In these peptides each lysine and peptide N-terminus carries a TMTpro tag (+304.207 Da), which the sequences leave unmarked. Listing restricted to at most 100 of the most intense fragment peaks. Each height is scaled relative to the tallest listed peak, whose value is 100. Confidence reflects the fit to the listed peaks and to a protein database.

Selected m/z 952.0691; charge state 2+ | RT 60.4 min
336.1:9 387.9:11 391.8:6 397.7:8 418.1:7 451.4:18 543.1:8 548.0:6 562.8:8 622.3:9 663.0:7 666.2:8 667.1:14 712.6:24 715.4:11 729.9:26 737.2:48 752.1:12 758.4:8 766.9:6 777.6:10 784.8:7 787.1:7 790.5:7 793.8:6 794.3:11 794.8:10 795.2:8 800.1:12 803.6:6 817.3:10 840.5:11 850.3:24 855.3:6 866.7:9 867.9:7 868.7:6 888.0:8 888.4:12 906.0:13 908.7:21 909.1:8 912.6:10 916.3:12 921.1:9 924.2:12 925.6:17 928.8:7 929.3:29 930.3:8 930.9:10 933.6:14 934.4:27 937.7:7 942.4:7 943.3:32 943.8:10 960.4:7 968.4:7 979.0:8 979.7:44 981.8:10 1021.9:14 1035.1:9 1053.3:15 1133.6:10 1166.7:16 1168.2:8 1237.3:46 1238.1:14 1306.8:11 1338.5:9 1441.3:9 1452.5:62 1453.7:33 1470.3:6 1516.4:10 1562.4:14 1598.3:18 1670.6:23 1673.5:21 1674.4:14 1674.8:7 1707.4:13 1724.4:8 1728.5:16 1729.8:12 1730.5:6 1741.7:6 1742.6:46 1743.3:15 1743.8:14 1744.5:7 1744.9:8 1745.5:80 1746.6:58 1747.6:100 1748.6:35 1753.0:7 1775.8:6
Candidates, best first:
#1 KLEEETNK: 0.99
Formula: C65[13C]21H146N14[15N]6O26; Explained intensity: 20%; Cleavages seen: 6 of 7; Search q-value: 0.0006; Observed mass: 1902.124 Da; Residues the ladder does not order: none
Annotated peaks: 1452.5 is b7+, 737.2 is b1+, 1237.3 is b5+, 979.7 is b3+, 1453.7 is b7+ M+1, 850.3 is b2+, 1053.3 is y6+, 924.2 is y5+, 1338.5 is b6+, 666.2 is y3+, 548.0 is y2-NH3+

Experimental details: The sample derives from Bacillus phage SPO1. Conditions of this sample: material: phage-infected cell lysate; extract: soluble protein after heat treatment (PISA); multiplexed conditions: buffer control, 3′3′-cGAMP 200 µM, 3′3′-cGG 200 µM; heat gradient 48–58 °C. Cleaved with trypsin. These are CID spectra acquired on Orbitrap Eclipse. Expect fragment mass errors of up to 0.5 m/z.